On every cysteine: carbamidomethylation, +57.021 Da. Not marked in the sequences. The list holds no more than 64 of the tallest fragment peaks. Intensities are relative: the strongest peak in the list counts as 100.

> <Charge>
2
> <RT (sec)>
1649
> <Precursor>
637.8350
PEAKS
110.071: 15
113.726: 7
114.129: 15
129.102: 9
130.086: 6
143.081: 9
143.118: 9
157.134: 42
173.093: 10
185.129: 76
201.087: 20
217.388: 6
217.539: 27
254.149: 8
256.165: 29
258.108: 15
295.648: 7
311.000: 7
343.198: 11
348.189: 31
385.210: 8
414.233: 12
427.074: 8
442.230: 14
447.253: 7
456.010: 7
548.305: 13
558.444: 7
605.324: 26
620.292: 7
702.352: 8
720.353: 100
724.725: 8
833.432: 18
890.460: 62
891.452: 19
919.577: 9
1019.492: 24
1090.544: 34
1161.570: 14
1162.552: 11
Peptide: IAAEGIN[Deamidated]GTVGGSK 0.99
Mods: deamidation on N7; Calculated mass: 1273.6514 Da; Intensity explained: 76%; Bonds covered: 10 of 13; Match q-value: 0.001; Measured neutral mass: 1273.655 Da; Order not shown by the fragments: G11-K14
Fragment annotation:
- 129.102: y1-H2O
- 130.086: y1-NH3
- 143.081: int AA
- 157.134: a2
- 173.093: int AE-CO
- 185.129: b2
- 201.087: int AE
- 256.165: b3
- 258.108: int AEG
- 348.189: y4
- 385.210: b4
- 414.233: a5
- 442.230: b5
- 447.253: y5
- 548.305: y6
- 605.324: y7
- 702.352: y8-H2O
- 720.353: y8
- 833.432: y9
- 890.460: y10
- 1019.492: y11
- 1090.544: y12
- 1161.570: y13

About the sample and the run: Taxon: Homo sapiens. Enzyme: trypsin. Instrument and fragmentation method: Q Exactive, HCD.